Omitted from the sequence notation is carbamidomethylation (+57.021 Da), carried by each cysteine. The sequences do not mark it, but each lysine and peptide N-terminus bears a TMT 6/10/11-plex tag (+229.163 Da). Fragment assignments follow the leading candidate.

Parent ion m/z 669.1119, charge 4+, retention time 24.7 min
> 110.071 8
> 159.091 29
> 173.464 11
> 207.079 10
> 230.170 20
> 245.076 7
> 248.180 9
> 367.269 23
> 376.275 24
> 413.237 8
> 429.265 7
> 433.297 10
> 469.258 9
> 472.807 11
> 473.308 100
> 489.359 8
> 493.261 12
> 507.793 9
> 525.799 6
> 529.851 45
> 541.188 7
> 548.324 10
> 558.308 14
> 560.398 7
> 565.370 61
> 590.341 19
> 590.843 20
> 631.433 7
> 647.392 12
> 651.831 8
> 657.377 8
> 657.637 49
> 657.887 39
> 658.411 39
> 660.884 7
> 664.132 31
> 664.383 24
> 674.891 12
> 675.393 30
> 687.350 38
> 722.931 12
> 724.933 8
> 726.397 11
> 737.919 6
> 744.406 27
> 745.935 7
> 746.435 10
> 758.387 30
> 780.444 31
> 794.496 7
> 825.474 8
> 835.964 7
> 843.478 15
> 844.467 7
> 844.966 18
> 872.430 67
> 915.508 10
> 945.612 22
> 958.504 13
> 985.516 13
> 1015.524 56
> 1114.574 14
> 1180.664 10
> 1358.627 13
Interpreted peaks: 159.091 = immonium W | 230.170 = cleaved tag | 245.076 = int ED | 367.269 = y2²⁺ | 376.275 = y1 | 429.265 = b2 | 473.308 = y4²⁺ | 529.851 = y5²⁺ | 558.308 = b3 | 565.370 = y6²⁺ | 658.411 = y7²⁺ | 687.350 = b4 | 722.931 = y8²⁺ | 758.387 = b5 | 780.444 = y9²⁺ | 835.964 = y10-H2O²⁺ | 844.966 = y10²⁺ | 872.430 = b6 | 945.612 = y4 | 985.516 = b7 | 1358.627 = b10
Top candidate: QAEEANLEDEWALPDKK
Confidence in the match: 99%
Close rivals: n/a
Calculated monoisotopic mass: 2672.4266 Da; Intensity explained: 50%; Backbone bonds with an ion: 14 of 16; Measured neutral mass: 2672.418 Da; Order taken from the database: Q1-A2, P14-D15
Likely interfering peptide: VAISGSGNVAQYAALK (3+, m/z 669.73): 489.359 = y2 | 560.398 = y3 | 631.433 = y4 | 794.496 = y5 | 915.508 = b8

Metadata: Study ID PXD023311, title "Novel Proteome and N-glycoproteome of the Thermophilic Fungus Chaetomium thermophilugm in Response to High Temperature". The material is from Thermochaetoides thermophila. Experimental condition: strain: CGMCC 3.17990; material: mycelium; medium: CCM medium; time: 3 days growth; temperature: 30, 50 and 55 °C mixed in one TMT set; fraction: 6. Peptides were generated by digestion with trypsin. Precursors were fragmented using HCD; instrument: Q Exactive Plus.